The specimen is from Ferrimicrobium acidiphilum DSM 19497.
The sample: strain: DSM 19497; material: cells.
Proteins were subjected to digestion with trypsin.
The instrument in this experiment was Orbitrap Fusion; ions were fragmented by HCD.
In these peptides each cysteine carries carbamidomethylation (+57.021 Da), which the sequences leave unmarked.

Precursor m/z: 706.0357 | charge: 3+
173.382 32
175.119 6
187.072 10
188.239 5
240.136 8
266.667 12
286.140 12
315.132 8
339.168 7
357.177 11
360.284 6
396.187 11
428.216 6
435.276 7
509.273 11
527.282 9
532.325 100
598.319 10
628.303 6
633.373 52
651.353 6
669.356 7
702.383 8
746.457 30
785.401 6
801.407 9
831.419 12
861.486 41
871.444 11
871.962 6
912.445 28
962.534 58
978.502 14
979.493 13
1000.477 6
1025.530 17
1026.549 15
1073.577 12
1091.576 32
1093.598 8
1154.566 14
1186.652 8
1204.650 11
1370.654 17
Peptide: Q(deam)GVAGLAADQLETDLTPLFR (very high, 99%)
PTMs: deamidation on Q1
Elemental formula: C93H150N24O32
Theoretical neutral mass: 2115.0848 Da
From protein: Large ribosomal subunit assembly factor BipA (typA, A0A0D8FY38)
Taxon: Ferrimicrobium acidiphilum
Measured neutral mass: 2115.085 Da
Residues whose order the peaks leave open: Q1-G2, G5-L6, D9-Q10, L18-F19
Annotated peaks:
173.382 32 unknown
175.119 6 y1
187.072 10 b2
188.239 5 unknown
240.136 8 unknown
266.667 12 y4(2+)
286.140 12 b3
315.132 8 int(ADQ)
339.168 7 b4-H2O
357.177 11 b4
360.284 6 unknown
396.187 11 b5-H2O
428.216 6 int(ADQL)
435.276 7 y3
509.273 11 b6-H2O
527.282 9 b6
532.325 100 y4
598.319 10 b7
628.303 6 unknown
633.373 52 y5
651.353 6 b8-H2O
669.356 7 b8
702.383 8 unknown
746.457 30 y6
785.401 6 unknown
801.407 9 unknown
831.419 12 unknown
861.486 41 y7
871.444 11 unknown
871.962 6 y16-NH3(2+)
912.445 28 b10
962.534 58 y8
978.502 14 unknown
979.493 13 unknown
1000.477 6 unknown
1025.530 17 b11
1026.549 15 unknown
1073.577 12 y9-H2O
1091.576 32 y9
1093.598 8 unknown
1154.566 14 b12
1186.652 8 y10-H2O
1204.650 11 y10
1370.654 17 b14